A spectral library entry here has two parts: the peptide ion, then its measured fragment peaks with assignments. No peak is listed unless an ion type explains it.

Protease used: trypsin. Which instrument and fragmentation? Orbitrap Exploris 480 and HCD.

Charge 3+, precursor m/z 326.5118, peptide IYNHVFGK
120.08/17.31 imm. F
129.10/48.96 y1-H2O
130.09/26.20 y1-NH3
136.08/100.00 imm. Y
147.11/36.31 y1
186.12/8.42 y2-H2O
204.13/30.21 y2
294.17/14.88 y5(2+)
351.20/33.25 y3
432.72/10.86 y7(2+)
450.27/13.87 y4
587.33/14.49 y5
Assignment confidence: 99%

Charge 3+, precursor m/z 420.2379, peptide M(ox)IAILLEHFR
120.08/100.00 imm. F
175.12/4.13 y1
230.13/4.56 y3(2+)
233.13/9.28 a2
322.19/4.16 y2
351.19/2.63 y5(2+)
381.25/2.01 b4-CH4SO
398.90/3.00 p-CH4SO(3+)
407.73/4.42 y6(2+)
459.25/8.00 y3
494.34/2.32 b5-CH4SO
588.29/9.95 y4
701.37/9.05 y5
814.46/9.16 y6
937.53/2.07 b8
Assignment confidence: 99%

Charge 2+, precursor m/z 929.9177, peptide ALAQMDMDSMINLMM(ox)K
129.10/45.13 y1-H2O
130.09/18.88 y1-NH3
147.11/33.90 y1
157.13/83.42 a2
185.13/100.00 b2
256.17/30.78 b3
294.15/32.29 y2
359.17/18.37 int. MIN
425.19/29.66 y3
538.27/17.94 y4
588.32/22.99 y5-CH4SO
652.31/36.45 y5
765.39/22.43 y6
983.47/21.91 y8
1098.49/22.40 y9
1280.56/22.39 y11-CH4SO
1344.56/22.19 y11
1411.61/25.83 y12-CH4SO
1475.59/17.28 y12
Assignment confidence: 90%
Could also be: ALAQMDMDSMINLM(ox)MK [10%]

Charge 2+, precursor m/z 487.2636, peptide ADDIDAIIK
129.10/29.76 y1-H2O
130.09/21.61 y1-NH3
147.11/52.08 y1
159.08/100.00 a2
187.07/99.75 b2
260.20/73.98 y2
300.16/48.25 int. IDA
302.10/45.39 b3
344.15/37.47 int. DDI
415.18/66.33 b4
444.32/28.26 y4
559.34/55.90 y5
672.43/43.23 y6
787.46/71.74 y7
902.48/29.93 y8
Assignment confidence: 99%